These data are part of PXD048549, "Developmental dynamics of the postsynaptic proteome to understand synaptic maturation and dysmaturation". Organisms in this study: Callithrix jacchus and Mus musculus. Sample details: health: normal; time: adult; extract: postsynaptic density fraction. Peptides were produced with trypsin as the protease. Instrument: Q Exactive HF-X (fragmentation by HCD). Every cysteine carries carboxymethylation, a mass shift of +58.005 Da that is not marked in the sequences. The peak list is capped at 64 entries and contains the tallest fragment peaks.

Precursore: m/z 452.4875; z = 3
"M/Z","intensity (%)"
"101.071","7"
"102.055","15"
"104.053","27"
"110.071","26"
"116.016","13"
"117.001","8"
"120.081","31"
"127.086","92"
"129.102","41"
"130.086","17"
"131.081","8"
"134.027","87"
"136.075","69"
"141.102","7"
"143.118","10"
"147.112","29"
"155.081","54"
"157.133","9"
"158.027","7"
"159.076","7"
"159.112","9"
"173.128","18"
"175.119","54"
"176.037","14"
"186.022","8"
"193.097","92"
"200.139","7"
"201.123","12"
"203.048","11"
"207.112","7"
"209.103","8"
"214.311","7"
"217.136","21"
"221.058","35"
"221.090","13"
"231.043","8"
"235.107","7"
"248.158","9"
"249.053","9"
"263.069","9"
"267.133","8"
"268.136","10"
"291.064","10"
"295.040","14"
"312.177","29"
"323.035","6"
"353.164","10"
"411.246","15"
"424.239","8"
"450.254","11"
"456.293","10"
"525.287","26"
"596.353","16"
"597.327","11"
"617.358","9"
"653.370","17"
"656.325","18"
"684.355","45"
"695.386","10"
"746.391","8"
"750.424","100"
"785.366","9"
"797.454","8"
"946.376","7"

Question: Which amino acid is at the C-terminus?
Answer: Arginine (R).

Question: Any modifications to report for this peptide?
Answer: Nope.

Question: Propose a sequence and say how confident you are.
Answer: CSCCEMNVHR
Estimated confidence: very high
Other candidates: none in contention

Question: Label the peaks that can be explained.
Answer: 134.027: a1 | 175.119: y1 | 221.058: a2 | 312.177: y2 | 104.053: M immonium | 110.071: H immonium | 525.287: y4 | 656.325: y5 | 411.246: y3 | 102.055: E immonium | 249.053: b2 | 785.366: y6 | 231.043: b2-H2O | 946.376: y7

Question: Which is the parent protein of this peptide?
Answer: Protein kinase C gamma type (Prkcg, P63318, Mus musculus), residues 131 to 140; number of other genes with the same peptide: 1.

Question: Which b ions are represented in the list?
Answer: b2.